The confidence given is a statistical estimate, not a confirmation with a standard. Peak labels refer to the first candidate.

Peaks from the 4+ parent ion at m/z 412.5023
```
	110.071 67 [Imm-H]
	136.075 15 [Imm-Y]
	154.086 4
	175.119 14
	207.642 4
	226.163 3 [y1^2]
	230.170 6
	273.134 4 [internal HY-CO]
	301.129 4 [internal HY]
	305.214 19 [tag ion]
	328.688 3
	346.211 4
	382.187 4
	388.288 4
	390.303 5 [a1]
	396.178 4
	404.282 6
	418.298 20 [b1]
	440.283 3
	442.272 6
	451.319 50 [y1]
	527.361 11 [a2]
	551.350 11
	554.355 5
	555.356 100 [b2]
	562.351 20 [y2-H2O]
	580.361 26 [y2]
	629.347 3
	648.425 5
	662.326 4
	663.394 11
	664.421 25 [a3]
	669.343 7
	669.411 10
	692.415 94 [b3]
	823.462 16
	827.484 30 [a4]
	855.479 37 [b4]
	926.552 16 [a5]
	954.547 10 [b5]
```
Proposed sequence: (tmtpro)-IHHYVIEK(tmtpro)
Match confidence: 99%
Alternatives: none
Modifications: a TMTpro tag on the N-terminus and a TMTpro tag on K8 | Molecular formula: C65[13C]14H125N15[15N]4O18 | Calculated monoisotopic mass: 1645.9801 Da | Precursor mass error: -0.0 ppm | Share of listed intensity explained: 81% | Bond coverage: 7 of 7 | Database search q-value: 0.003 | Source protein: Titin (Ttn, A2ASS6) | Taxon: Mus musculus | Neutral mass: 1645.980 Da

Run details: The sample analysed here came from Mus musculus. Digested with trypsin. MS/MS acquired on Orbitrap Fusion Lumos.